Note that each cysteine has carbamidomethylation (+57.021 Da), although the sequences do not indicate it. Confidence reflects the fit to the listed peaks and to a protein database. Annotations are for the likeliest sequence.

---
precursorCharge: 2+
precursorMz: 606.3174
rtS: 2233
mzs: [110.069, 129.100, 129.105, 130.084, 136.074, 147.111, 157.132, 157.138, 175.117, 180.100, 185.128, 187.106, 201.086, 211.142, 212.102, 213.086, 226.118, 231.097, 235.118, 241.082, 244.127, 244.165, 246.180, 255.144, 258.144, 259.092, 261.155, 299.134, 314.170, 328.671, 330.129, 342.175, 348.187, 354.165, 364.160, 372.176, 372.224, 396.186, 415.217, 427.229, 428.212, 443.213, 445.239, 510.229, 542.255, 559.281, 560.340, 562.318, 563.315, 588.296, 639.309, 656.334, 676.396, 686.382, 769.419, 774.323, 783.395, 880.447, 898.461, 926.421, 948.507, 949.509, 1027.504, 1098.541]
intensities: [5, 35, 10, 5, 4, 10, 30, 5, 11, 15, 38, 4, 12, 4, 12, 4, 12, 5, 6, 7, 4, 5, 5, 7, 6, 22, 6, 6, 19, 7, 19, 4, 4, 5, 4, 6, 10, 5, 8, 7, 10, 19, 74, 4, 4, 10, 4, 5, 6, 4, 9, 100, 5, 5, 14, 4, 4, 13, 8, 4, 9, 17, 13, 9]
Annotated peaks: y1 (147.111), y2 (261.155), y3 (348.187), y4 (445.239), y5 (559.281), y6 (656.334), y6++ (328.671), y7 (769.419), y8 (898.461), y9 (1027.504), y10 (1098.541), b2 (185.128), b3 (314.170), b4 (443.213), y1-H2O (129.100), y1-NH3 (130.084), y2-NH3 (244.127), y4-H2O (427.229), y4-NH3 (428.212), y5-NH3 (542.255), y6-NH3 (639.309), y8-H2O (880.447), a2 (157.132), a4 (415.217), internal AE (201.086), internal IP (211.142), internal PN (212.102), internal EE-CO (231.097), internal EE-H2O (241.082), internal EE (259.092), internal NPS (299.134), internal AEE (330.129), internal EEI-H2O (354.165), internal EEI (372.176), internal PNPS (396.186), internal PNPSN (510.229)
Plausible peptides:
#1 LAEEIPNPSNK | 99%
Mods: none
Chemical formula: C52H86N14O19
Monoisotopic mass: 1210.6194 Da
Share of listed intensity explained: 75%
Organism: Homo sapiens

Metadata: The sample was taken from Homo sapiens. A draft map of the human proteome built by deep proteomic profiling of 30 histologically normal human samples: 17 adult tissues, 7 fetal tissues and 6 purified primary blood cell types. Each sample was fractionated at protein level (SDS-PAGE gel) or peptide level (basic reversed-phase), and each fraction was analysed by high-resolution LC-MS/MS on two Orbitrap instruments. Sample details: clinical group: histologically normal; time: adult; material: ovary; extract: basic reversed-phase peptide fractionation; method: basic reversed-phase fractionation, LTQ Orbitrap Elite; fraction: 22. Digest: trypsin. Spectra were acquired by HCD fragmentation.